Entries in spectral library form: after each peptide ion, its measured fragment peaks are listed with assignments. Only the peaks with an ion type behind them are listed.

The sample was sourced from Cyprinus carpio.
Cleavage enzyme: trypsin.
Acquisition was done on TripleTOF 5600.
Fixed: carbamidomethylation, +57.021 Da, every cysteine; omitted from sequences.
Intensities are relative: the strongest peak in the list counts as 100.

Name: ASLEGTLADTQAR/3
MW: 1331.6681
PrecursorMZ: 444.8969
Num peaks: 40
131.081 5 a2
141.064 4 b2-H2O
159.074 7 b2
173.127 7 internal SL-CO
175.118 5 y1
187.072 4 internal EG
201.124 4 internal SL
215.139 6 internal TL
229.125 3 y2-NH3
243.133 9 internal LE
246.155 11 y2
254.149 16 b3-H2O
270.108 7 internal EGT-H2O
272.163 3 b3
286.644 3 y5-H2O++
288.120 3 internal EGT
300.155 6 internal LEG
357.186 7 y3-NH3
373.209 4 a4
374.213 22 y3
383.190 8 b4-H2O
401.202 7 b4
457.252 3 y4-H2O
458.231 6 b5
475.260 63 y4
541.259 17 b6-H2O
559.276 5 b6
572.277 22 y5-H2O
573.262 8 y5-NH3
590.286 100 y5
643.315 31 y6-H2O
654.343 11 b7-H2O
661.323 71 y6
672.349 6 b7
756.389 6 y7-H2O
774.411 10 y7
914.461 7 y9-H2O
932.480 9 y9
1043.511 3 y10-H2O
1061.537 3 y10
Conf.: very strong, 99%

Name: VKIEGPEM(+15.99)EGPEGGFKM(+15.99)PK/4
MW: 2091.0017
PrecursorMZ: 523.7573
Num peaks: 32
129.102 100 y1-H2O
155.083 15 internal GP
215.141 19 internal IE-CO
227.101 26 internal PE
228.172 22 b2
243.135 19 internal IE
244.162 47 y2
259.074 26 internal EM(+15.99)-H2O
277.085 27 internal EM(+15.99)
300.155 19 internal IEG
390.712 19 y7++
391.201 47 y3
470.299 19 b4
500.264 19 y10-CH4SO++
503.761 46 y9++
519.300 23 y4
527.312 67 b5
532.263 88 y10++
716.416 43 y7-CH4SO
723.388 23 y6
725.822 27 y13-H2O++
753.404 58 b7
763.383 27 y7-NH3
780.410 86 y7
909.452 19 y8
1006.490 30 y9
1063.522 16 y10
1174.562 45 y11-H2O
1192.566 54 y11
1339.612 50 y12
1622.724 23 y15
1733.736 19 y16-H2O
Conf.: very strong, 99%

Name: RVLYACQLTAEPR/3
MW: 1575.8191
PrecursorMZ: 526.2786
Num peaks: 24
120.079 6 b2-NH3++
133.044 12 imm(C(cam))
255.144 14 y2-NH3
272.173 43 y2
289.096 6 internal CQ
369.260 20 b3
401.221 10 y3
472.250 37 y4
504.327 16 a4
532.325 55 b4
553.301 8 b9++
573.301 100 y5
575.367 23 a5
603.365 72 b5
668.367 12 y6-H2O
686.381 63 y6
735.396 12 a6
763.394 33 b6
797.414 14 y7-NH3
814.453 13 y7
863.461 22 a7
891.452 70 b7
976.540 8 a8
1004.535 6 b8
Conf.: very strong, 99%

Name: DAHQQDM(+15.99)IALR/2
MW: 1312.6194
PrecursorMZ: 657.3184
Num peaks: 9
110.073 11 imm(H)
306.120 11 b3-H2O
324.127 40 b3
564.291 48 y9++
619.357 11 y5
734.399 26 y6
845.409 11 y7-NH3
862.444 29 y7
990.505 100 y8
Conf.: very strong, 99%